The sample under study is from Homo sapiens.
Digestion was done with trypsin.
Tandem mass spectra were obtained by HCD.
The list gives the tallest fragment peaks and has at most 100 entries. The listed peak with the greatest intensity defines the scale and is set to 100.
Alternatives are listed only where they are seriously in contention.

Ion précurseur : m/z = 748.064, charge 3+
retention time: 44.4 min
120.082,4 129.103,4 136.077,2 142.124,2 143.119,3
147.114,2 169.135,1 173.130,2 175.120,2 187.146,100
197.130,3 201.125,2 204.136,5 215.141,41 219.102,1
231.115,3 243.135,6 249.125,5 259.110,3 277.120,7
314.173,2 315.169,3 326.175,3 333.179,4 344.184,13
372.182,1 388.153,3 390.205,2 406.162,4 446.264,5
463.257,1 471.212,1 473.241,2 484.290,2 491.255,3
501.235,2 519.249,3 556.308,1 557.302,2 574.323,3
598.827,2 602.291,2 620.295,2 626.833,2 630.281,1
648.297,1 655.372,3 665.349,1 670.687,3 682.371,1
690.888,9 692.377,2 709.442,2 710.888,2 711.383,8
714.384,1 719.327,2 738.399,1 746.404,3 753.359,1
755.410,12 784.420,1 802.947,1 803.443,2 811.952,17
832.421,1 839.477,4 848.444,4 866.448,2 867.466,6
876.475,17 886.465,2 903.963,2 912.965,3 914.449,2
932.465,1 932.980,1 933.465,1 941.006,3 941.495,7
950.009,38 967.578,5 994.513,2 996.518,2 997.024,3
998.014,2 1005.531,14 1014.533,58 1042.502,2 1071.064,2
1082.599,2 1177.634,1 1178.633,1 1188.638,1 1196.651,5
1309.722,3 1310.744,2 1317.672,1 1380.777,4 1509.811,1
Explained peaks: 120.082 (F immonium); 129.103 (y1-18); 147.114 (y1); 187.146 (a2); 197.130 (b2-18); 204.136 (y2); 215.141 (b2); 243.135 (internal-LE); 249.125 (internal-EF-28); 259.110 (internal-EF-18); 277.120 (internal-EF); 314.173 (internal-LEA); 315.169 (y3-18); 326.175 (b3-18); 333.179 (y3); 344.184 (b3); 372.182 (internal-ELE); 388.153 (internal-EFE-18); 390.205 (internal-LEF); 406.162 (internal-EFE); 446.264 (y4); 463.257 (a4); 473.241 (b4-18); 484.290 (y8^2+); 491.255 (b4); 519.249 (internal-LEFE); 556.308 (y5-18); 557.302 (y5-17); 574.323 (y5); 598.827 (y10^2+); 602.291 (b5-18); 620.295 (b5); 655.372 (y11^2+); 682.371 (y12-17^2+); 690.888 (y12^2+); 711.383 (y6); 714.384 (y18^3+); 746.404 (y13-18^2+); 755.410 (y13^2+); 802.947 (y14-18^2+); 803.443 (y14-17^2+); 811.952 (y14^2+); 839.477 (y7); 867.466 (y15-18^2+); 876.475 (y15^2+); 933.465 (b8); 941.006 (y16-18^2+); 941.495 (y16-17^2+); 950.009 (y16^2+); 967.578 (y8); 1005.531 (y17-18^2+); 1014.533 (y17^2+); 1071.064 (y18^2+); 1082.599 (y9); 1178.633 (y10-18); 1196.651 (y10); 1309.722 (y11); 1380.777 (y12); 1509.811 (y13)
Sequences that fit: {"TLEFELEALNDKKHQLEGK": 0.99}
PTMs: none | Elemental formula: C99H160N26O33 | Theoretical neutral mass: 2241.1641 Da | Intensity explained: 86% | Cleavages seen: 18 of 18 | Source protein: Intersectin-1 (ITSN1, Q15811) | Protein positions: 477-495 | Observed mass: 2241.170 Da | Order taken from the database: none